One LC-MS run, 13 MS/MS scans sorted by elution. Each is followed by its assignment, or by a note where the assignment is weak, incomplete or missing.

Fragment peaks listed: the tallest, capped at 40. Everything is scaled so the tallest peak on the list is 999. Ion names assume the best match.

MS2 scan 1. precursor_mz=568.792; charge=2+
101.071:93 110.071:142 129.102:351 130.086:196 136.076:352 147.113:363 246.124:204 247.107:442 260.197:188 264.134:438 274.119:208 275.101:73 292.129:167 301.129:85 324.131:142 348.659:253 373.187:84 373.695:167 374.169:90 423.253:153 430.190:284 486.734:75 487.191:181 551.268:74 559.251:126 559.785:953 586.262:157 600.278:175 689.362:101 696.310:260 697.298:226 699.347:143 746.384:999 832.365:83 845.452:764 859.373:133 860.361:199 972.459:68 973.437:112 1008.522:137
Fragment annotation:
m/z 147.113: y_1
m/z 260.197: y_2
m/z 689.362: y_5
m/z 746.384: y_6
m/z 373.695: y_6++
m/z 845.452: y_7
m/z 1008.522: y_8
m/z 292.129: b_2
m/z 129.102: y_1-H2O
m/z 130.086: y_1-NH3
m/z 274.119: b_2-H2O
m/z 275.101: b_2-NH3
m/z 373.187: b_3-H2O
m/z 374.169: b_3-NH3
m/z 559.251: b_5-H2O
m/z 696.310: b_6-H2O
m/z 697.298: b_6-NH3
m/z 348.659: b_6-H2O++
m/z 859.373: b_7-H2O
m/z 860.361: b_7-NH3
m/z 430.190: b_7-H2O++
m/z 972.459: b_8-H2O
m/z 973.437: b_8-NH3
m/z 486.734: b_8-H2O++
m/z 101.071: a_1
m/z 264.134: a_2
m/z 559.785: precursor-H2O++
m/z 301.129: internal-HY
m/z 324.131: internal-GEH
m/z 487.191: internal-GEHY
m/z 110.071: immonium H
m/z 136.076: immonium Y
Candidate sequences:
  QYVGEHYLK (confident)
Explained intensity: 85%
Protein match: Carbohydrate binding family 6 (Celly_3114, F0RDX6)

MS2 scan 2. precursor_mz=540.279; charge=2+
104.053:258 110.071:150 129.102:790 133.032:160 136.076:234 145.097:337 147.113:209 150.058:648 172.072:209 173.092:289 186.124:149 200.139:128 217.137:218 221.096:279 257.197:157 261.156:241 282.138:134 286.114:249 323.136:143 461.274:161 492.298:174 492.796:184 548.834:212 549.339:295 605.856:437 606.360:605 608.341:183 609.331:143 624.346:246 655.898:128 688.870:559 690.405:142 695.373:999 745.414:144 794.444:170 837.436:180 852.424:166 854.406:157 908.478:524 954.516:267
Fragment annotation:
m/z 147.113: y_1
m/z 261.156: y_2
m/z 461.274: y_4
m/z 608.341: y_5
m/z 695.373: y_6
m/z 794.444: y_7
m/z 908.478: y_8
m/z 172.072: b_2
m/z 286.114: b_3
m/z 129.102: y_1-H2O
Candidate sequences:
  GNNVSFSINK (confident)
Explained intensity: 34%
Protein match: Large ribosomal subunit protein bL28 (rpmB, F0R9J4)

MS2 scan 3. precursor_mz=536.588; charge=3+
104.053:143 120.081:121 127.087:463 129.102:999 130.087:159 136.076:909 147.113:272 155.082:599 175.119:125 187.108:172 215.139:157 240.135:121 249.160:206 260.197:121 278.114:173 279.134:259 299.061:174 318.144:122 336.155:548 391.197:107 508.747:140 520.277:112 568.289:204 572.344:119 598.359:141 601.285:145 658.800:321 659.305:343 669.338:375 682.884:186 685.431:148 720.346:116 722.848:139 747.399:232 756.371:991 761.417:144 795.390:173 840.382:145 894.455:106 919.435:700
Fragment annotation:
m/z 147.113: y_1
m/z 598.359: y_6
m/z 761.417: y_7
m/z 601.285: y_11++
m/z 658.800: y_12++
m/z 722.848: y_13++
m/z 129.102: y_1-H2O
m/z 130.087: y_1-NH3
m/z 104.053: immonium M
m/z 136.076: immonium Y
m/z 659.305: y_12++ isotope
Candidate sequences:
  YKDMGDHYLLN[-17.0265]GAK (doubtful)

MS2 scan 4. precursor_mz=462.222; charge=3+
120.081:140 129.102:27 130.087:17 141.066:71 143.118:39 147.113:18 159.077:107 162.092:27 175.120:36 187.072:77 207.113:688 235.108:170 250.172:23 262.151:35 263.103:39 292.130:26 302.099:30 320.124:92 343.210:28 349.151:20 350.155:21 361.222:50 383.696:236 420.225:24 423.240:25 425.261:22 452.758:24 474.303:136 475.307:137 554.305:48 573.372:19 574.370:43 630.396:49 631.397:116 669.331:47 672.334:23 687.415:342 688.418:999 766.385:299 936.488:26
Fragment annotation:
m/z 175.120: y_1
m/z 425.261: y_3
m/z 554.305: y_4
m/z 669.331: y_5
m/z 766.385: y_6
m/z 383.696: y_6++
m/z 936.488: y_8
m/z 187.072: b_2
m/z 302.099: b_3
m/z 159.077: a_2
m/z 320.124: internal-DFG
m/z 120.081: immonium F
Candidate sequences:
  GEDFGIPDEHIR (confident)
Explained intensity: 26%
Protein match: Na(+)-translocating NADH-quinone reductase subunit F (nqrF, F0RB60)

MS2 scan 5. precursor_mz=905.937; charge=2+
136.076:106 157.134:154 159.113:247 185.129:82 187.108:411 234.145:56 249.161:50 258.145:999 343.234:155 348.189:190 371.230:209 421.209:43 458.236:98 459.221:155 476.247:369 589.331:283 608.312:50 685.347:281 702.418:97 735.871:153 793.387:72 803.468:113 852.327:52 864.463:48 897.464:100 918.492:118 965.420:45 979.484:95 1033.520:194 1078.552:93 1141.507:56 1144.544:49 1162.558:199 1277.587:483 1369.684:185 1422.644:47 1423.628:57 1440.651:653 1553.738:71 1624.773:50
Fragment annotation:
m/z 234.145: y_2
m/z 348.189: y_3
m/z 476.247: y_4
m/z 589.331: y_5
m/z 702.418: y_6
m/z 803.468: y_7
m/z 918.492: y_8
m/z 1033.520: y_9
m/z 1162.558: y_10
m/z 1277.587: y_11
m/z 1440.651: y_12
m/z 1553.738: y_13
m/z 1624.773: y_14
m/z 187.108: b_2
m/z 258.145: b_3
m/z 371.230: b_4
m/z 458.236: y_4-H2O
m/z 459.221: y_4-NH3
m/z 1144.544: y_10-H2O
m/z 1422.644: y_12-H2O
m/z 1423.628: y_12-NH3
m/z 159.113: a_2
m/z 343.234: a_4
m/z 157.134: internal-AI-CO
m/z 185.129: internal-AI
m/z 136.076: immonium Y
Candidate sequences:
  SVAIYDEDDTLIQNSK (confident)
Explained intensity: 81%
Protein match: OmpA/MotB domain protein (Celly_3258, F0RF59)

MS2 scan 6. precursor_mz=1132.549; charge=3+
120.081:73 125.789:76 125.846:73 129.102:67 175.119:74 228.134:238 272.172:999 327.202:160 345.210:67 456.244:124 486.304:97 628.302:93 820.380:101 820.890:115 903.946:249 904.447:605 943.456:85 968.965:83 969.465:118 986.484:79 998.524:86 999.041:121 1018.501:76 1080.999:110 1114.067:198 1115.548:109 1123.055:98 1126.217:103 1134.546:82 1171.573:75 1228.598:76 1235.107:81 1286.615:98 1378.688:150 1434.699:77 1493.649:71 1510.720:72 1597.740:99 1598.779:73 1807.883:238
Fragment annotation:
m/z 175.119: y_1
m/z 272.172: y_2
m/z 1114.067: y_21++
m/z 1235.107: y_23++
m/z 228.134: internal-GGL
m/z 120.081: immonium F
Candidate sequences:
  FASAGGSTTFNQPLTNDNFGGLALN[+0.9840]GDRIADPR (tentative)
  FASAGGSTTFNQPLTNDN[+0.9840]FGGLALNGDRIADPR (doubtful)
  FASAGGSTTFNQPLTN[+0.9840]DNFGGLALNGDRIADPR (doubtful)
Same sequence; the site is what is uncertain.

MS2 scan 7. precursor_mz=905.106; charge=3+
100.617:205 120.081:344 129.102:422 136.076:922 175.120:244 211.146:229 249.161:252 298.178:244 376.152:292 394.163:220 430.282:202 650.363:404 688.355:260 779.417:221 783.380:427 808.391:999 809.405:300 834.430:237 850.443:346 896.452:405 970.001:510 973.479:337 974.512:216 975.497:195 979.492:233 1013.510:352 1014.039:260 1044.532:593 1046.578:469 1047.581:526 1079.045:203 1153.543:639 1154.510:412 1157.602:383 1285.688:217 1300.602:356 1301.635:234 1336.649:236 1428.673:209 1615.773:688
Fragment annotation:
m/z 175.120: y_1
m/z 430.282: y_4
m/z 650.363: y_6
m/z 779.417: y_7
m/z 850.443: y_8
m/z 979.492: y_9
m/z 1153.543: y_10
m/z 1300.602: y_11
m/z 1428.673: y_12
m/z 973.479: b_10
m/z 1044.532: b_11
m/z 1157.602: b_12
m/z 1285.688: b_13
m/z 1013.510: y_18-H2O++
m/z 808.391: b_9-H2O
m/z 809.405: b_9-NH3
m/z 120.081: immonium F
m/z 136.076: immonium Y
Candidate sequences:
  AGNRVGDVGFAIQQFC[+71.0371]EAQ[+0.9840]GYGVVR (fairly confident)
Protein match: Methionine aminopeptidase (map, F0RB53)

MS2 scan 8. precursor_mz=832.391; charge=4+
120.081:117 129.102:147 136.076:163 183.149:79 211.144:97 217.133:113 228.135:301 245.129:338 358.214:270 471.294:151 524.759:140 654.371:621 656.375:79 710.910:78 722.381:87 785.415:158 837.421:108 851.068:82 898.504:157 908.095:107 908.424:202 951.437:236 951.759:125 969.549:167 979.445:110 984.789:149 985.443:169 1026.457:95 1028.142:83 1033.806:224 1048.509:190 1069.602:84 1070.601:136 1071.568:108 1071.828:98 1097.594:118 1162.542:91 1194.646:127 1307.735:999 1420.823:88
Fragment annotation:
m/z 722.381: y_6
m/z 837.421: y_7
m/z 951.437: y_8
m/z 1048.509: y_9
m/z 524.759: y_9++
m/z 1162.542: y_10
m/z 908.095: y_24+++
m/z 984.789: y_26+++
m/z 1033.806: y_27+++
m/z 1071.828: y_28+++
m/z 228.135: b_2
m/z 1026.457: b_18++
m/z 120.081: immonium F
m/z 908.424: y_24+++ isotope
Candidate sequences:
  INFTEGDTKFDTNGVQFVINPNDEFGLTR with a potassium ion in place of a proton (+37.956 Da) (unlocalised) (tentative)

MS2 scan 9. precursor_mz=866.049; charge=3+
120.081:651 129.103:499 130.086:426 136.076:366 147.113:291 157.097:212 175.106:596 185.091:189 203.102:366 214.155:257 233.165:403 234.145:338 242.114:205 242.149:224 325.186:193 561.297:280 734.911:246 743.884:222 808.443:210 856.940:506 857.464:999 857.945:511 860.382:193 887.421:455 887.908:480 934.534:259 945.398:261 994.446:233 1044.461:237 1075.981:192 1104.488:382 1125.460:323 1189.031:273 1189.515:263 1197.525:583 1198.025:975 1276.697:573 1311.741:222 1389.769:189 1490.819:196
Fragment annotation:
m/z 147.113: y_1
m/z 234.145: y_2
m/z 994.446: y_17++
m/z 1075.981: y_18++
m/z 1104.488: y_19++
m/z 1197.525: y_21++
m/z 203.102: b_2
m/z 129.103: y_1-H2O
m/z 130.086: y_1-NH3
m/z 185.091: b_2-H2O
m/z 242.114: b_3-H2O
m/z 175.106: a_2
m/z 120.081: immonium F
m/z 136.076: immonium Y
m/z 1198.025: y_21++ isotope
Candidate sequences:
  TTGEGYVDGTQFNGFNYFVNISK + a calcium ion in place of two protons (+37.947 Da) (site open) (tentative)

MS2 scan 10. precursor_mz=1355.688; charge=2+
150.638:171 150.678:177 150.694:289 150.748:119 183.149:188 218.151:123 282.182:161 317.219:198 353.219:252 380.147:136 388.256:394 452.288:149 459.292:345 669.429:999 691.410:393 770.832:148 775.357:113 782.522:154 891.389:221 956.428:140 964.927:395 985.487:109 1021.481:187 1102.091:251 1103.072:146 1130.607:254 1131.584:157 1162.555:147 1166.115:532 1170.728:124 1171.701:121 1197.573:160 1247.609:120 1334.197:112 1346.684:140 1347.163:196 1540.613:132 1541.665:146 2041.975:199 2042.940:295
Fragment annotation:
m/z 218.151: y_2
m/z 317.219: y_3
m/z 388.256: y_4
m/z 459.292: y_5
m/z 669.429: y_7
m/z 782.522: y_8
m/z 1170.728: y_11
m/z 1102.091: y_20++
m/z 1130.607: y_21++
m/z 1166.115: y_22++
m/z 380.147: b_3
m/z 775.357: b_8
m/z 2041.975: b_18
m/z 1346.684: precursor-H2O++
m/z 1347.163: precursor-NH3++
m/z 282.182: internal-PIA
m/z 353.219: internal-PIAA
m/z 452.288: internal-PIAAV
Candidate sequences:
  TYDAGPGIEIEQEDIQFLPIAAVAK plus a sodium ion in place of a proton (+21.982 Da), site not determined (tentative)

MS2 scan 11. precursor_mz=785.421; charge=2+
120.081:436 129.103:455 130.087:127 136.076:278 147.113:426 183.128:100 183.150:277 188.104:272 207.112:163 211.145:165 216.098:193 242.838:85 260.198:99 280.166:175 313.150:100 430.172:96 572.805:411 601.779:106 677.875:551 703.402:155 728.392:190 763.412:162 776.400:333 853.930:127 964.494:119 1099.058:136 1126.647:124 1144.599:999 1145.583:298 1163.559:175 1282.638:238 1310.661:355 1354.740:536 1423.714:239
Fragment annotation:
m/z 147.113: y_1
m/z 260.198: y_2
m/z 1144.599: y_9
m/z 572.805: y_9++
m/z 1354.740: y_11
m/z 677.875: y_11++
m/z 728.392: y_12++
m/z 216.098: b_2
m/z 313.150: b_3
m/z 1163.559: b_10
m/z 1310.661: b_11
m/z 1423.714: b_12
m/z 129.103: y_1-H2O
m/z 130.087: y_1-NH3
m/z 1145.583: b_10-H2O
m/z 188.104: a_2
m/z 1282.638: a_11
m/z 776.400: precursor-H2O++
m/z 183.150: internal-PI-CO
m/z 211.145: internal-PI
m/z 120.081: immonium F
Candidate sequences:
  NTPIPQLFETFIK with a sodium ion in place of a proton (+21.982 Da); the site is not settled (fairly confident)
Protein match: CBS domain containing protein (Celly_1565, F0R9Q7)

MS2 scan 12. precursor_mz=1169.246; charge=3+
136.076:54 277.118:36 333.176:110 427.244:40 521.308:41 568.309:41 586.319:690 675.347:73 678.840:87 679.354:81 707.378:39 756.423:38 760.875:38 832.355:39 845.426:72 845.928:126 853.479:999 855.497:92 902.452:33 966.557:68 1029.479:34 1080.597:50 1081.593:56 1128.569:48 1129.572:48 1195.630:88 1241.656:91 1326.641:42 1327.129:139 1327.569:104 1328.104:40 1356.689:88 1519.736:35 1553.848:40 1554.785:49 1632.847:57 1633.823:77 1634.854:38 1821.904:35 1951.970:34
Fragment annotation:
m/z 333.176: y_3
m/z 586.319: y_6
m/z 756.423: y_8
m/z 853.479: y_9
m/z 427.244: y_9++
m/z 966.557: y_10
m/z 1080.597: y_11
m/z 1195.630: y_12
m/z 277.118: b_2
m/z 675.347: b_5
m/z 1128.569: b_9
m/z 1241.656: b_10
m/z 1356.689: b_11
m/z 678.840: b_11++
m/z 1519.736: b_12
m/z 1632.847: b_13
m/z 845.426: b_14++
m/z 1326.641: b_23++
m/z 568.309: y_6-H2O
m/z 521.308: internal-PGLPGV
m/z 136.076: immonium Y
m/z 845.928: b_14++ isotope
m/z 1081.593: y_11 isotope
m/z 1129.572: b_9 isotope
Candidate sequences:
  FEIERPEQVIDYLGMMGDSVDNIPGLPGVGEK selected as M+1 (fairly confident)
Explained intensity: 77%
Protein match: DNA polymerase I (polA, F0RC33)

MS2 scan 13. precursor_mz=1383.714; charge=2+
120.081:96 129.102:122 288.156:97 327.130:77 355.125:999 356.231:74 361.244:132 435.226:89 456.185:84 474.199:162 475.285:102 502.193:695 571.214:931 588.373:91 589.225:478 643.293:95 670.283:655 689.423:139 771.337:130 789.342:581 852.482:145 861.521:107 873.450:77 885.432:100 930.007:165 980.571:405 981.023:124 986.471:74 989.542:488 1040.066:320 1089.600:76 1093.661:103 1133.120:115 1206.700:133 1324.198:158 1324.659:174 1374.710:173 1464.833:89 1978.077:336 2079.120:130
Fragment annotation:
m/z 361.244: y_3
m/z 475.285: y_4
m/z 588.373: y_5
m/z 689.423: y_6
m/z 852.482: y_7
m/z 980.571: y_8
m/z 1093.661: y_9
m/z 1464.833: y_12
m/z 1978.077: y_17
m/z 989.542: y_17++
m/z 2079.120: y_18
m/z 1040.066: y_18++
m/z 1089.600: y_19++
m/z 1133.120: y_20++
m/z 355.125: b_4
m/z 502.193: b_5
m/z 589.225: b_6
m/z 789.342: b_8
m/z 981.023: y_17-NH3++
m/z 571.214: b_6-H2O
m/z 670.283: b_7-H2O
m/z 771.337: b_8-H2O
m/z 327.130: a_4
m/z 474.199: a_5
m/z 1374.710: precursor-H2O++
m/z 288.156: internal-SVT
m/z 356.231: internal-LNK
m/z 435.226: internal-FSVT
m/z 643.293: internal-PSETVE
m/z 120.081: immonium F
Candidate sequences:
  AN[-17.0265]GEFSVTPSETVEELIKYTLNKLT (leaning)

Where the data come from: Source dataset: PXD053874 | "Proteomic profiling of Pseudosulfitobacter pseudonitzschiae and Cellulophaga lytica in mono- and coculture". Species in the dataset: Cellulophaga lytica and Pseudosulfitobacter pseudonitzschiae. Experimental condition: material: cells from agar colonies; medium: RMAR agar (1.2% agar). Digestion of the proteins employed trypsin. Spectra from Orbitrap Exploris 480, fragmentation method HCD.